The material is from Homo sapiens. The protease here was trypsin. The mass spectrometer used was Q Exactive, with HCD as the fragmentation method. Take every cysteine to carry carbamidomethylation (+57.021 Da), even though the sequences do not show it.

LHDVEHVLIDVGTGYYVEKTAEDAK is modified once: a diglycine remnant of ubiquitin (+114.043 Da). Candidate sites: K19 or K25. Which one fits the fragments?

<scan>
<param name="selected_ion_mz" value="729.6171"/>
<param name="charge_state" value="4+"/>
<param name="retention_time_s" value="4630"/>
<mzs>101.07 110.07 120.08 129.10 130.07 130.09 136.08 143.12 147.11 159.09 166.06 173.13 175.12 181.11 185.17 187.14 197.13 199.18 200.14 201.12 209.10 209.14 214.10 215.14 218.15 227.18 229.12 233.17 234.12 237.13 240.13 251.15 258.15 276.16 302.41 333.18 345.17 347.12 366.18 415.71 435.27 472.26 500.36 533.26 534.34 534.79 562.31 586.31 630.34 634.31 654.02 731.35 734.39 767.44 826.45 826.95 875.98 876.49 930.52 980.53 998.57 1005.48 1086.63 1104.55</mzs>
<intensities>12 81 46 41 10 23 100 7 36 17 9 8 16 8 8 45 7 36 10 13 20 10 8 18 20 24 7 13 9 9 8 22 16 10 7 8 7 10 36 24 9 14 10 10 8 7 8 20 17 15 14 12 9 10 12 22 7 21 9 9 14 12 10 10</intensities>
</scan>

What is seen for y1+ at 147.11, y2+ at 218.15 and y5+ at 533.26 fits K19 and does not fit K25. The site is K19: LHDVEHVLIDVGTGYYVEK[GG]TAEDAK.

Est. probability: 0.99
Explained peaks: y1+ at 147.11; y2+ at 218.15; y3+ at 333.18; y5+ at 533.26; y6+ at 634.31; y8+ at 1005.48; y9+ at 1104.55; b2+ at 251.15; b3+ at 366.18; b6+ at 731.35; b7++ at 415.71; b8++ at 472.26; b10++ at 586.31; y1-H2O+ at 129.10; y1-NH3+ at 130.09; y2-H2O+ at 200.14; y2-NH3+ at 201.12; b14-H2O++ at 734.39; int(LI-CO) at 199.18; int(HV-CO) at 209.14; int(LI) at 227.18; int(VE) at 229.12; int(HV) at 237.13; int(VGT-H2O) at 240.13; int(VGT) at 258.15; imm H at 110.07; imm Y at 136.08